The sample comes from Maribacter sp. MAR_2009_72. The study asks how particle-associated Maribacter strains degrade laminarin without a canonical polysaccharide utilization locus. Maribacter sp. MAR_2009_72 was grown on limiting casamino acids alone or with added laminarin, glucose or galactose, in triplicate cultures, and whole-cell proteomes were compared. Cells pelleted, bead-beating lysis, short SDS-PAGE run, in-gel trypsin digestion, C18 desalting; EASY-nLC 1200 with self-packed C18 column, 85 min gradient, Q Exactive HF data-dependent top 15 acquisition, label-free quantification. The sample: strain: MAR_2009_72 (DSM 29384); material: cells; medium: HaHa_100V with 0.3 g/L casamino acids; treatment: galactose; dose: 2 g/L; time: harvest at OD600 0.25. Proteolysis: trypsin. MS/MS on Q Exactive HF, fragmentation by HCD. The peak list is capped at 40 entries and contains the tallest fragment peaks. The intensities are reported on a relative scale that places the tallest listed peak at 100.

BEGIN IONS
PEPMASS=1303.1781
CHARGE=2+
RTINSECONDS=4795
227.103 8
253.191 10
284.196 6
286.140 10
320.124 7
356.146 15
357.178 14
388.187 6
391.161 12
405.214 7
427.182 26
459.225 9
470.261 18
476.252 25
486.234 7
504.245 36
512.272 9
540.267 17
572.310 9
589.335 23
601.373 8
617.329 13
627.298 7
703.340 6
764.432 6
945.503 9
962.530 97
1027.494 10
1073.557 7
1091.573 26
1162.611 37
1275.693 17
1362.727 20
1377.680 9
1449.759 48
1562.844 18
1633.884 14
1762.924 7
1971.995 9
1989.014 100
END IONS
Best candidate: IAFDGIPEEAISSLAEPTYNNLLK
Posterior probability: 99%
Mods: none
Molecular formula: C118H185N27O39
Matched intensity: 85%
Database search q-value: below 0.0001
Assigned peaks: 227.103 PE internal, 286.140 DGI internal, 320.124 FDG internal, 356.146 PEE internal, 391.161 AFDG internal, 427.182 PEEA internal, 476.252 a5, 486.234 b5-H2O, 504.245 b5, 540.267 PEEAI internal, 589.335 a6, 601.373 y5, 617.329 b6, 627.298 PEEAIS internal, 703.340 PTYNNL internal, 764.432 y6, 945.503 y8-NH3, 962.530 y8, 1073.557 y9-H2O, 1091.573 y9, 1162.611 y10, 1275.693 y11, 1362.727 y12, 1449.759 y13, 1562.844 y14, 1633.884 y15, 1762.924 y16, 1971.995 y18-NH3, 1989.014 y18